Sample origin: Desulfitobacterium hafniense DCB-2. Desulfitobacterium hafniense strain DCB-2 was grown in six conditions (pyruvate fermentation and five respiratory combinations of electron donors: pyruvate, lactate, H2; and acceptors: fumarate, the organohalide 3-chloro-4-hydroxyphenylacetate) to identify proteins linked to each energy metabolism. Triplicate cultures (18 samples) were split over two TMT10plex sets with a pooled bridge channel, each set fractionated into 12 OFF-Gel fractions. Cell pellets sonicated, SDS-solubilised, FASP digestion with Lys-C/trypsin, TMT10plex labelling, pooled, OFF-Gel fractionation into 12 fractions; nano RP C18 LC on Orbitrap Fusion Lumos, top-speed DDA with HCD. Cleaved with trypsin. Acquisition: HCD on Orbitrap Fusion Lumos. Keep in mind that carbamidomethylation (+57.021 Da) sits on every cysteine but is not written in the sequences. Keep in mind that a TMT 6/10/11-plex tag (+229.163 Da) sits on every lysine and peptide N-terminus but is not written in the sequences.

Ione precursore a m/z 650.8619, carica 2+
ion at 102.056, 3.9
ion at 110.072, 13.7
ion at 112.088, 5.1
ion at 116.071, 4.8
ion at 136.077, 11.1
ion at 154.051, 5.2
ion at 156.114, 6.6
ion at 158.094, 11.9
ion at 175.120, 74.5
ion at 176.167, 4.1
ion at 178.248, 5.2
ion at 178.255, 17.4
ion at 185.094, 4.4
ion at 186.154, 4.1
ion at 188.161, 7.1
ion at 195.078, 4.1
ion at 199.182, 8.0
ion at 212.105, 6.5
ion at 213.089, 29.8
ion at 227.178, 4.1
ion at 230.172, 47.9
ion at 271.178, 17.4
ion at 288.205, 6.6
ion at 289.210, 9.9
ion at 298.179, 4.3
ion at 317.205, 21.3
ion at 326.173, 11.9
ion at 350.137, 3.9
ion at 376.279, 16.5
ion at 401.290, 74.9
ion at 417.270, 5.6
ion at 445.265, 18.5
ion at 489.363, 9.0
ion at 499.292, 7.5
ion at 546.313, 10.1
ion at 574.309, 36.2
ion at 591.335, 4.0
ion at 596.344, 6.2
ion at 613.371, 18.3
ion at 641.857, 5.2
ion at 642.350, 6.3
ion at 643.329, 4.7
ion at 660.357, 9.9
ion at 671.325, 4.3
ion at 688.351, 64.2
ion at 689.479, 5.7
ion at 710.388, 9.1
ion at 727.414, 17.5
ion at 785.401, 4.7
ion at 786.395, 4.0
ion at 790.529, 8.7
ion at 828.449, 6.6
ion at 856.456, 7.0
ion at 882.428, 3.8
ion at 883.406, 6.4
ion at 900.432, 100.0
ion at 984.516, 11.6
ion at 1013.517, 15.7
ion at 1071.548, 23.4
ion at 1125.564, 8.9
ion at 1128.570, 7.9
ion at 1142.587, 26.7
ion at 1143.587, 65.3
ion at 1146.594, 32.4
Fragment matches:
102.06	imm(E)
112.09	imm(R-NH3)
158.09	y1-NH3
175.12	y1
185.09	PD-CO internal
199.18	IL-CO internal
212.11	NP internal
213.09	PD internal
227.18	IL internal
230.17	cleaved tag
271.18	y2-NH3
288.21	y2
289.21	a1
317.21	b1
326.17	PDI internal
401.29	y3
417.27	a2
445.27	b2
499.29	y4-NH3
546.31	a3
574.31	b3
596.34	y5-NH3
613.37	y5
641.86	p-H2O(2+)
642.35	p-NH3(2+)
660.36	a4
671.33	b4-NH3
688.35	b4
710.39	y6-NH3
727.41	y6
785.40	b5
856.46	y7
882.43	b6-H2O
883.41	b6-NH3
900.43	b6
984.52	y8
1013.52	b7
Best match: SQENPDILR (99%)
Theoretical neutral mass: 1299.6986 Da; Cleavages seen: 8 of 8; Protein: Hydrogenase, Fe-only (Dhaf_2037, B8FRF9); Order taken from the database: none